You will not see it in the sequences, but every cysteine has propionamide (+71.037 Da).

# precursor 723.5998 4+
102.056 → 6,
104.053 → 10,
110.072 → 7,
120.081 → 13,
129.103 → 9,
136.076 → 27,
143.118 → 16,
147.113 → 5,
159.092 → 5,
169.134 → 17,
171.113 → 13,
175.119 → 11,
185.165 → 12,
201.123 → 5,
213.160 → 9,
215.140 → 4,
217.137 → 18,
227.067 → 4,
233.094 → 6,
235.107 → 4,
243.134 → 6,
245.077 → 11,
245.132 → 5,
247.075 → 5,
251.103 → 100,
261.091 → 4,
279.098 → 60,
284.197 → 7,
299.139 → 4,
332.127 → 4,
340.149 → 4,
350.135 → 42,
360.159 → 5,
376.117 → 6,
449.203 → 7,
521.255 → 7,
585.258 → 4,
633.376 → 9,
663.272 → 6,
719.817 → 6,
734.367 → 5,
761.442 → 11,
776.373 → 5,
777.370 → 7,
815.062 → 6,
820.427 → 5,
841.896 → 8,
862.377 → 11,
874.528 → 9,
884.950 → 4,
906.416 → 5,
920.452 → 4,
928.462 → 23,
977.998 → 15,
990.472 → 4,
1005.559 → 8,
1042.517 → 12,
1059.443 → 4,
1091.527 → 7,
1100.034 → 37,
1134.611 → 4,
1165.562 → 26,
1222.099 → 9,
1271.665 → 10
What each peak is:
175.119,y1 +R
633.376,y5
761.442,y6 +Q
874.528,y7 +L
1005.559,y8 +M
1134.611,y9 +E
1271.665,y10 +H
820.427,y13^2 +RPD
884.950,y14^2 +E
928.462,y15^2 +S
977.998,y16^2 +V
1042.517,y17^2 +E
1100.034,y18^2 +D
1165.562,y19^2 +M
777.370,y19^3
1222.099,y20^2 +L
815.062,y20^3
279.098,b2 +DY
350.135,b3 +A
449.203,b4 +V
906.416,b23^3
1091.527,y18-NH3^2
261.091,b2-H2O
332.127,b3-H2O
251.103,a2
143.118,internal AV-CO
171.113,internal AV
185.165,internal VL-CO
213.160,internal VL
217.137,internal LM-CO
227.067,internal DE-H2O
233.094,internal TM
235.107,internal YA
245.077,internal DE
245.132,internal LM
247.075,internal MD
284.197,internal AVL
360.159,internal LMD
376.117,internal MDE
102.056,imm E
104.053,imm M
110.072,imm H
136.076,imm Y
Best match: DYAVLMDEVSERPDHEMLQTMLLR
Conf.: 99%
Elemental formula: C123H199N33O41S3 | Theoretical neutral mass: 2890.3663 Da | Explained intensity: 82% | Bond coverage: 17 of 23 | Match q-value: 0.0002 | Neutral mass: 2890.370 Da | Order not fixed by the main ion series: D1-Y2, R12-D14, T20-L23

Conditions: Enzymatic digestion was performed using trypsin. Analysis was carried out on Q Exactive.